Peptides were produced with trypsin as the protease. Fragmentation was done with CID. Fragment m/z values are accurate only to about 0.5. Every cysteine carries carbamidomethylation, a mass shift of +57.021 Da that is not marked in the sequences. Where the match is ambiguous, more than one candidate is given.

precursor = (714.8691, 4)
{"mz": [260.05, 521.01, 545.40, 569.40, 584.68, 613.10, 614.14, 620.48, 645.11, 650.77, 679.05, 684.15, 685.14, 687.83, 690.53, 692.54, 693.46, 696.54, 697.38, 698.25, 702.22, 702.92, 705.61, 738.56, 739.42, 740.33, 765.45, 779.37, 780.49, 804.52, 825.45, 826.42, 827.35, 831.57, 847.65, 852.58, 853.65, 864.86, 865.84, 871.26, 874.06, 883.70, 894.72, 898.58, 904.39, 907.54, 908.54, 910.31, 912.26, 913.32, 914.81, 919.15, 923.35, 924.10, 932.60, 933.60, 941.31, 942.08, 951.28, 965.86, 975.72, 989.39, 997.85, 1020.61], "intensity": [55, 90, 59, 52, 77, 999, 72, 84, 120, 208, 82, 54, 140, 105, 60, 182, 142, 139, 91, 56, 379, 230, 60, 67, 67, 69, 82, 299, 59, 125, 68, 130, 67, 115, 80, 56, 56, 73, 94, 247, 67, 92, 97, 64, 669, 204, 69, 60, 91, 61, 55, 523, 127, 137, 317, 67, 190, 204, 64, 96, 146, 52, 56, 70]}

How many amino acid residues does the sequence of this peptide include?
Residues: 26.

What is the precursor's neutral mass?
Evaluating 4 × (m/z − 1.00728) gives 2855.447 Da.

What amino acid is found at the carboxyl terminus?
Lysine (K)

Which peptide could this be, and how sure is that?
NRDDGRVEILAEGPENALQSFVEAVK 99%

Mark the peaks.
545.40 -> y5, 692.54 -> y6, 779.37 -> y7, 907.54 -> y8, 1020.61 -> y9, 620.48 -> b11^2, 685.14 -> b12^2, 826.42 -> b15^2, 883.70 -> b16^2, 919.15 -> b17^2, 613.10 -> b17^3, 975.72 -> b18^2, 650.77 -> b18^3, 804.52 -> b22^3, 871.26 -> b24^3, 904.39 -> b25^3, 780.49 -> y7 M+1, 908.54 -> y8 M+1